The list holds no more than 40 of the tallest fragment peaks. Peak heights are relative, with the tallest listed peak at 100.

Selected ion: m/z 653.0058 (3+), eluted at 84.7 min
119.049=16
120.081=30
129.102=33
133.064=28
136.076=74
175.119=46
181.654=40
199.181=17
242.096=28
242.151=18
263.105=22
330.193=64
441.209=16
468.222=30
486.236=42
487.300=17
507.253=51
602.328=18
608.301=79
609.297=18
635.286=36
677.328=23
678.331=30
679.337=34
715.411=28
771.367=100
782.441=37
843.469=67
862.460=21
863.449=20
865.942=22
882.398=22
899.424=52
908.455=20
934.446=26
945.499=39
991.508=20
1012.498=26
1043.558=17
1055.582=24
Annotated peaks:
  175.119 y1 +R
  507.253 y5
  608.301 y6 +T
  771.367 y7 +Y
  899.424 y8 +Q
  782.441 b8
  945.499 b9 +Y
  882.398 y8-NH3
  441.209 y8-H2O++
  242.151 int. LQ
  136.076 Imm-Y
Proposed peptide: VKDLPSAAYLQYTSGSTR 0.90
PTMs: none
Elemental formula: C86H137N23O29
Mass error: +0.2 ppm
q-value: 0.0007
Protein match: Putative fatty-acid--CoA ligase FadD21 (fadD21, P9WQ49)
Location: 158-175
Precursor neutral mass: 1955.996 Da
Residues the ladder does not order: V1-A8, S14-T17
Likely co-fragmented peptide: FDAEGALDAIQR (2+, m/z 653.32): b2 263.105, y4 487.300, y5 602.328, y6 715.411, y8 843.469

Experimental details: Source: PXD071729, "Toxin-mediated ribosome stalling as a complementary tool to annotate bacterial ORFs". This one is from Mycobacterium tuberculosis H37Rv. The protease here was trypsin. Spectra from Orbitrap Eclipse.